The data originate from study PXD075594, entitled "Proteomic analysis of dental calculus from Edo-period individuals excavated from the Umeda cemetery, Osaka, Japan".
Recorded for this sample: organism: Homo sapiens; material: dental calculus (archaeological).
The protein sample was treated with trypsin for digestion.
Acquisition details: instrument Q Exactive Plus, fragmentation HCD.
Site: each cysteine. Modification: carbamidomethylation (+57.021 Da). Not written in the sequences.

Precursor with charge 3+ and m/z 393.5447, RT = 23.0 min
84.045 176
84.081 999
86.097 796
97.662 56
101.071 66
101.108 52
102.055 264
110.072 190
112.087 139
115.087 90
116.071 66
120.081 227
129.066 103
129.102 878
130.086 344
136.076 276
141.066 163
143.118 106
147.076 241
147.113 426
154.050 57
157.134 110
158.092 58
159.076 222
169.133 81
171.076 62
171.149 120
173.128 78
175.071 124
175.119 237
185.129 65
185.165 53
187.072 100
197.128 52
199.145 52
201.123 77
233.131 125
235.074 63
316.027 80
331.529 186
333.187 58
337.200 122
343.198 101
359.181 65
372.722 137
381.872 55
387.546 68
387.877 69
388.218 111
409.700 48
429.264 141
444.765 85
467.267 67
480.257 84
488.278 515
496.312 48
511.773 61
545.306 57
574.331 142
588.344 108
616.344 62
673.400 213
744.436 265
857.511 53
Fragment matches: 147.113 is y1, 574.331 is y5, 673.400 is y6, 337.200 is y6^2, 744.436 is y7, 372.722 is y7^2, 429.264 is y8^2, 175.071 is b2, 129.102 is y1-18, 130.086 is y1-17, 201.123 is y2-17, 147.076 is a2, 84.045 is Imm-E-18, 84.081 is Imm-K-17, 86.097 is Imm-L/I, 101.108 is Imm-K, 102.055 is Imm-E, 112.087 is Imm-R-17
Possible sequences:
#1 SSM[Oxidation]LAVERAAK [99%]
Molecular formula: C48H87N15O17S | Monoisotopic mass: 1177.6125 Da | Observed mass: 1177.612 Da | Residues whose order the peaks leave open: E7-A10